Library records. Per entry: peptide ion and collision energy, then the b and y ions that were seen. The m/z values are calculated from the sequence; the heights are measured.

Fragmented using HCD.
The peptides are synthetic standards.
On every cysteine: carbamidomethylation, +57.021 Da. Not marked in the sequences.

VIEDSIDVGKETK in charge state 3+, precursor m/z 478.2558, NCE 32
147.113 0.89 y1, 213.160 0.89 b2, 248.160 0.32 y2, 331.198 0.25 y6++, 377.203 0.19 y3,
388.711 0.17 y7++, 488.769 0.36 y9++, 546.283 0.39 y10++, 562.320 0.82 y5, 610.804 0.66 y11++,
657.345 0.14 b6, 661.388 0.43 y6, 667.346 0.37 y12++, 776.415 1.00 y7, 976.531 0.25 y9,
1091.558 0.18 y10

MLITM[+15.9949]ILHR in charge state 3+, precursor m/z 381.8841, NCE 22
175.119 0.14 y1, 245.132 0.25 b2, 312.178 0.17 y2, 343.194 0.11 y5++, 393.718 0.61 y6++,
425.262 0.21 y3, 450.260 1.00 y7++, 506.802 0.58 y8++, 538.346 0.17 y4, 685.381 0.19 y5,
786.429 0.22 y6

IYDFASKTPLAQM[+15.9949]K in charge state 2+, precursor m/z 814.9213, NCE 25
147.113 0.11 y1, 277.155 0.25 b2, 294.148 0.47 y2, 392.182 0.65 b3, 422.207 0.20 y3,
493.244 0.30 y4, 510.281 0.02 y9++, 539.250 0.19 b4, 545.800 0.06 y10++, 606.328 0.03 y5,
610.287 0.30 b5, 619.334 0.64 y11++, 668.351 0.09 b12++, 676.848 0.80 y12++, 697.319 0.11 b6,
703.381 1.00 y6, 741.869 0.09 b13++, 758.379 0.44 y13++, 804.428 0.87 y7, 825.414 0.25 b7,
926.462 0.62 b8, 932.523 0.30 y8, 1019.555 0.75 y9, 1023.515 0.03 b9, 1090.593 0.40 y10,
1136.599 0.19 b10, 1207.636 0.20 b11, 1237.661 0.14 y11, 1335.694 0.18 b12, 1352.688 0.26 y12,
1482.730 0.04 b13

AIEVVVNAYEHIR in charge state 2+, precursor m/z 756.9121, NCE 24
175.119 0.19 y1, 185.128 0.32 b2, 314.171 0.58 b3, 413.239 0.93 b4, 512.308 0.79 b5,
550.796 0.24 y9++, 600.330 0.32 y10++, 664.852 0.55 y11++, 717.368 0.21 y5, 788.405 0.50 y6,
902.448 0.91 y7, 1001.516 1.00 y8, 1100.585 0.92 y9

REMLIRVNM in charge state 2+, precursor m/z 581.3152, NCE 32
150.058 0.65 y1, 264.101 0.33 y2, 286.151 0.27 b2, 322.183 0.16 b5++, 363.170 0.05 y3,
400.234 1.00 b6++, 417.191 0.25 b3, 449.768 0.26 b7++, 506.790 0.85 b8++, 519.271 0.16 y4,
530.276 0.92 b4, 632.355 0.13 y5, 643.360 0.60 b5, 745.439 0.35 y6, 876.479 0.62 y7,
1005.522 0.73 y8

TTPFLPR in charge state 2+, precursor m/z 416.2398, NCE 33
203.103 0.17 b2, 272.172 0.10 y2, 315.192 1.00 y5++, 365.716 0.02 y6++, 532.324 0.42 y4,
629.377 0.86 y5

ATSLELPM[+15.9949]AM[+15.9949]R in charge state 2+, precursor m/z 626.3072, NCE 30
173.092 0.16 b2, 175.119 0.03 y1, 260.124 0.05 b3, 319.143 0.10 y5++, 322.154 0.02 y2,
373.208 0.04 b4, 375.685 0.06 y6++, 393.191 0.02 y3, 440.207 0.01 y7++, 496.749 0.01 y8++,
502.251 0.10 b5, 540.227 0.02 y4, 615.335 0.03 b6, 637.280 1.00 y5, 750.364 0.35 y6,
879.406 0.39 y7, 992.490 0.07 y8, 1079.522 0.11 y9

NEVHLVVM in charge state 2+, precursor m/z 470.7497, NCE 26
150.058 0.83 y1, 244.093 0.07 b2, 249.127 0.39 y2, 297.156 0.04 b5++, 343.161 0.02 b3,
346.690 0.11 b6++, 396.224 0.03 b7++, 480.220 0.12 b4, 593.304 0.36 b5, 598.338 0.02 y5,
692.373 1.00 b6, 697.407 0.07 y6, 791.441 0.54 b7, 826.449 0.01 y7

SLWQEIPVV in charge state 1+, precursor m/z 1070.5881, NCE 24
314.207 0.08 y3, 387.203 0.03 b3, 427.292 0.08 y4, 515.261 0.05 b4, 644.304 0.67 b5,
684.393 0.02 y6, 757.388 1.00 b6, 854.441 0.03 b7, 870.472 0.02 y7, 953.509 0.07 b8

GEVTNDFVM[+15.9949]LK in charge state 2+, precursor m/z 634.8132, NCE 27
147.113 0.07 y1, 187.071 0.54 b2, 260.197 0.09 y2, 286.140 0.24 b3, 387.187 0.17 b4,
407.232 0.25 y3, 441.723 0.03 y7++, 492.247 0.13 y8++, 501.230 0.01 b5, 506.301 0.19 y4,
541.781 0.16 y9++, 616.257 0.02 b6, 653.369 0.25 y5, 763.326 0.02 b7, 768.396 0.32 y6,
862.394 0.01 b8, 882.439 0.60 y7, 983.487 1.00 y8, 1009.430 0.01 b9, 1082.555 0.18 y9,
1122.514 0.01 b10

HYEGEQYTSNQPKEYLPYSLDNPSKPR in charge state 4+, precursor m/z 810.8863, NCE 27
175.119 0.04 y1, 272.172 0.38 y2, 292.679 0.37 y5++, 301.130 0.60 b2, 308.622 0.01 b5++,
349.701 0.27 y6++, 372.651 0.04 b6++, 400.267 0.09 y3, 407.214 0.11 y7++, 425.223 0.01 y11+++,
430.172 0.10 b3, 454.183 0.04 b7++, 463.756 0.14 y8++, 487.194 0.04 b4, 487.299 0.17 y4,
504.707 0.09 b8++, 507.272 0.15 y9++, 564.581 0.02 b14+++, 584.352 1.00 y5, 588.804 0.02 y10++,
605.244 0.03 b10++, 616.236 0.16 b5, 618.936 0.02 b15+++, 635.335 0.10 y16+++, 637.330 0.59 y11++,
656.630 0.01 b16+++, 669.273 0.10 b11++, 688.981 0.03 b17+++, 693.872 0.05 y12++, 698.394 0.60 y6,
716.036 0.01 y18+++, 717.800 0.01 b12++, 744.295 0.28 b6, 745.046 0.03 y19+++, 772.347 0.02 b19+++,
775.404 0.03 y13++, 778.729 0.03 y20+++, 781.847 0.01 b13++, 813.421 0.68 y7, 833.083 0.02 y21+++,
839.925 0.05 y14++, 846.368 0.31 b14++, 848.384 0.01 b21+++, 875.770 0.02 y22+++, 903.973 0.03 y15++,
907.358 0.22 b7, 918.784 0.01 y23+++, 926.505 0.20 y8, 927.900 0.39 b15++, 937.791 0.06 y24+++,
952.499 0.24 y16++, 980.805 0.11 y25+++, 984.442 0.56 b16++, 1008.406 0.13 b8, 1013.537 0.38 y9,
1016.529 0.01 y17++, 1032.969 0.01 b17++, 1035.160 0.05 y26+++, 1073.550 0.03 y18++, 1095.438 0.07 b9,
1114.500 0.06 b18++, 1117.066 0.05 y19++, 1158.016 0.07 b19++, 1167.590 0.06 y20++, 1176.601 0.11 y10,
1209.481 0.10 b10, 1214.558 0.01 b20++, 1249.122 0.04 y21++, 1272.072 0.07 b21++, 1273.654 0.28 y11,
1313.151 0.01 y22++, 1329.093 0.03 b22++, 1337.539 0.37 b11, 1386.738 0.02 y12, 1406.183 0.02 y24++,
1434.592 0.01 b12, 1549.801 0.01 y13, 1678.844 0.01 y14, 1967.877 0.01 b16

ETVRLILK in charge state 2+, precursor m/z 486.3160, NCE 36
147.113 0.94 y1, 231.098 0.05 b2, 243.637 0.03 b4++, 260.197 0.41 y2, 300.179 0.09 b5++,
330.166 0.01 b3, 356.721 0.01 b6++, 371.271 0.01 y6++, 373.281 0.03 y3, 421.795 0.07 y7++,
599.351 0.80 b5, 642.466 0.08 y5, 712.435 1.00 b6, 741.535 0.18 y6, 825.519 0.41 b7,
842.582 0.14 y7